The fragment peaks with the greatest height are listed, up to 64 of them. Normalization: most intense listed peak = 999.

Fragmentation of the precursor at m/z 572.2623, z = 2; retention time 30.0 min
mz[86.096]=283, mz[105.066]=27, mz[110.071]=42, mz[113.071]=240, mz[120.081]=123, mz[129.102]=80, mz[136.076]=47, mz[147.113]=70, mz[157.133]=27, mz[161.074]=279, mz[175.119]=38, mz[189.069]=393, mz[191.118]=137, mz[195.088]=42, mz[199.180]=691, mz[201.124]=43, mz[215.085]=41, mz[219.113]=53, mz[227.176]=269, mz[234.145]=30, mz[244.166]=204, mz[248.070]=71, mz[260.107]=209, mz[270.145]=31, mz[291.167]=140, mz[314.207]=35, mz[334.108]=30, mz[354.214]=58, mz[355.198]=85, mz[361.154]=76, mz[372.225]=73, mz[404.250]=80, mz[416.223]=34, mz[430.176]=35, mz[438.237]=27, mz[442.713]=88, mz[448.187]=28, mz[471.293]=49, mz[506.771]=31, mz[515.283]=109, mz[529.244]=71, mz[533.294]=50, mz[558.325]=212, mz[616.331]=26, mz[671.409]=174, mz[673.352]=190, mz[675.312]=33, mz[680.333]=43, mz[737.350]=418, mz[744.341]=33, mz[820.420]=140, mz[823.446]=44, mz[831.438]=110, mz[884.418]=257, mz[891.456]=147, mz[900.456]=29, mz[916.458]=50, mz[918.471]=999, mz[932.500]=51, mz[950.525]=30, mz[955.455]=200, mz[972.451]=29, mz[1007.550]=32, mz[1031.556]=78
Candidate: GMAFGM(ox)EIGSK [99%]
Chemical formula: C48H78N12O16S2
Monoisotopic mass: 1142.5100 Da
Error: +0.0 ppm
Explained intensity: 43%
Backbone bonds with an ion: 9 of 10
From protein: Lipoprotein signal peptidase (lspA, A0A2A6EFV4)
What each peak is: {"L/I immonium": 86.096, "F immonium": 120.081, "y1-18": 129.102, "y1": 147.113, "a2": 161.074, "b2": 189.069, "y2": 234.145, "b3": 260.107, "y3": 291.167, "internal GM(ox)E": 334.108, "y4": 404.250, "y8^2+": 442.713, "y5-18": 515.283, "y5": 533.294, "y6-64": 616.331, "y7-64": 673.352, "y6": 680.333, "y7": 737.350, "y8-64": 820.420, "y8": 884.418, "y9-64": 891.456, "y9": 955.455}
Probably co-isolated: IISC(cam)LSVQPK, 2+, precursor 572.82. Ions: b2 227.176, y2 244.166, b3 314.207, y3 372.225, y4 471.293, y5 558.325, y6 671.409, y7 831.438, y8 918.471, y9 1031.556

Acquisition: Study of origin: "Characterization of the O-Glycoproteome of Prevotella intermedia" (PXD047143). Organism: Prevotella intermedia ATCC 25611 = DSM 20706. Conditions of this sample: strain: ATCC 25611. Cleaved with trypsin. Acquisition was done on Orbitrap Fusion Lumos.